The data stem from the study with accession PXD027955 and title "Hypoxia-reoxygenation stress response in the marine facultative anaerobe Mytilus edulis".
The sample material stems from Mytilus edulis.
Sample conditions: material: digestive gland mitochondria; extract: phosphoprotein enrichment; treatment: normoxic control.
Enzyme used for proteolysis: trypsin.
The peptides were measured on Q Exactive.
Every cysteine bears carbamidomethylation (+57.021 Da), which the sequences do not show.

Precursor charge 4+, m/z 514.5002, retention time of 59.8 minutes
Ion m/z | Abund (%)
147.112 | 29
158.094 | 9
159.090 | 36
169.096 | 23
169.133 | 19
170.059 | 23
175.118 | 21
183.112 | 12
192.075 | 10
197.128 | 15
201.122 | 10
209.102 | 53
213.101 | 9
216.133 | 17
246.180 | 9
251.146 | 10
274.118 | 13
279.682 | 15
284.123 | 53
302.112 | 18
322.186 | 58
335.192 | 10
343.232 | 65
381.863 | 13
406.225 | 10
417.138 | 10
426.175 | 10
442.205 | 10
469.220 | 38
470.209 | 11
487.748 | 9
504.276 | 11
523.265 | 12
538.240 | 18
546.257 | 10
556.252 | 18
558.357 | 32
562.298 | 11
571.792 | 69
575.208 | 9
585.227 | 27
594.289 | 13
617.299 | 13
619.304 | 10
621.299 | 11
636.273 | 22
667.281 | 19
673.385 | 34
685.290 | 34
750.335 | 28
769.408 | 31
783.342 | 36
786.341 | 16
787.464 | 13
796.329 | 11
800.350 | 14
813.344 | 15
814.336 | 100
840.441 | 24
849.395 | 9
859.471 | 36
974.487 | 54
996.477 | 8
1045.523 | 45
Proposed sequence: AHLM[+15.9949]SEEVPADWDSKPVK
How sure: 99%
Alternative assignments: none close
Modified residues: oxidation on M4 | Calculated monoisotopic mass: 2053.9779 Da | Error: -3.0 ppm | Bond coverage: 15 of 17 | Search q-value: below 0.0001 | Organism: Mytilus edulis | Precursor neutral mass: 2053.972 Da | Order not fixed by the main ion series: A1-H2, S14-K15
Annotation: 147.112 is y1; 159.090 is Imm-W; 169.096 is int. PA; 169.133 is int. VP-CO; 197.128 is int. VP; 209.102 is b2; 216.133 is int. SK; 246.180 is y2; 274.118 is int. DW-CO; 279.682 is y5^2; 284.123 is int. PAD; 302.112 is int. DW; 322.186 is b3; 343.232 is y3; 417.138 is int. DWD; 469.220 is b4; 487.748 is y8^2; 523.265 is y9^2; 538.240 is b5-H2O; 556.252 is b5; 558.357 is y5; 571.792 is y10^2; 585.227 is int. PADWD; 621.299 is b6-CH4SO; 667.281 is b6-H2O; 673.385 is y6; 685.290 is b6; 750.335 is b7-CH4SO; 786.341 is a7; 796.329 is b7-H2O; 814.336 is b7; 859.471 is y7; 974.487 is y8; 1045.523 is y9